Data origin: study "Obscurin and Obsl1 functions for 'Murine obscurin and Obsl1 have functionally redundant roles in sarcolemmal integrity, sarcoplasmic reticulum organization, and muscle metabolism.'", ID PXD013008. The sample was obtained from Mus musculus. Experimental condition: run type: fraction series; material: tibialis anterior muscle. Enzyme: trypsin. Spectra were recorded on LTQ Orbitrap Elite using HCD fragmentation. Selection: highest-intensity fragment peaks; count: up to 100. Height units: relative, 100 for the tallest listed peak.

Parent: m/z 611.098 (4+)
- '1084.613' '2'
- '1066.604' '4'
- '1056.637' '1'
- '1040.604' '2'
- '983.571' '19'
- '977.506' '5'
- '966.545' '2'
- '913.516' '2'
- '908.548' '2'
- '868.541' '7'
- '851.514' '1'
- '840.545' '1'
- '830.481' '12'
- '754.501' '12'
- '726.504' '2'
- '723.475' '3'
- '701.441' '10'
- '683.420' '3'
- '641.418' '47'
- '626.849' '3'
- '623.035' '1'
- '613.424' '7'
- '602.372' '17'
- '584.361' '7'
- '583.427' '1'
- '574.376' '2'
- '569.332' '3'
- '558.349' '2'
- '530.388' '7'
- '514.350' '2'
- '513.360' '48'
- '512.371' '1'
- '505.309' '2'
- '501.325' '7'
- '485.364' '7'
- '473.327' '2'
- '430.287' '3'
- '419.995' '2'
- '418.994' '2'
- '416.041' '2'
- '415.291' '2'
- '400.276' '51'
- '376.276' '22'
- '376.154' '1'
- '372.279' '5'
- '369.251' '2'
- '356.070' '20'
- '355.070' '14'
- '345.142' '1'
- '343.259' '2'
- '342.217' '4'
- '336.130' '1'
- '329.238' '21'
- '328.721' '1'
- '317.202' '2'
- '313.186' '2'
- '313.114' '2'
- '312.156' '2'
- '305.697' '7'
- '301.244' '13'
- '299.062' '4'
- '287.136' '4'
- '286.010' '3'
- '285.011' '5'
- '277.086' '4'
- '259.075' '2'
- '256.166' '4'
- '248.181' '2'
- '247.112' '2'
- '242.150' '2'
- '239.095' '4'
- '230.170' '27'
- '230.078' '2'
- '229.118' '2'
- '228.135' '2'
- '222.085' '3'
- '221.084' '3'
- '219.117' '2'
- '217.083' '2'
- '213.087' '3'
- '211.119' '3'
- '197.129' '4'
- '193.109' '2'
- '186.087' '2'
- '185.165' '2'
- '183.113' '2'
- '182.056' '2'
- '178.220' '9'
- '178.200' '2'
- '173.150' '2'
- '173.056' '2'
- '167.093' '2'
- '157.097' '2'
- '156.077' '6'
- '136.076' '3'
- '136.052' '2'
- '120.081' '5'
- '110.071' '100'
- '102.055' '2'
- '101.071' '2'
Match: [+229.1629]-SIATVEM[+15.9949]VIDGATGQLPHK[+229.1629] - 90%
Mods: a TMT 6/10/11-plex tag on the N-terminus, oxidation on M7 and a TMT 6/10/11-plex tag on K19
Theoretical neutral mass: 2440.3401 Da
Matched intensity: 37%
Backbone bonds with an ion: 14 of 18
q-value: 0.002
Protein: Titin (Ttn, A2ASS6)
Taxon: Mus musculus
Precursor neutral mass: 2440.363 Da
Residues whose order the peaks leave open: V8-I9, G11-A12, G14-Q15, P17-H18
Labelled peaks: 101.07 immonium Q | 102.06 immonium E | 110.07 immonium H | 230.17 intact tag | 287.14 int. TGQ | 305.70 y3++ | 317.20 b1+ | 345.14 int. DGAT | 376.15 int. VEM[+15.9949] | 376.28 y1+ | 430.29 b2+ | 473.33 a3+ | 501.33 b3+ | 505.31 y7++ | 569.33 y9++ | 574.38 a4+ | 584.36 b4-H2O+ | 602.37 b4+ | 626.85 y10++ | 683.42 b5-H2O+ | 701.44 b5+ | 723.48 y4+ | 830.48 b6+ | 908.55 y6+ | 913.52 b7-CH4SO+ | 977.51 b7+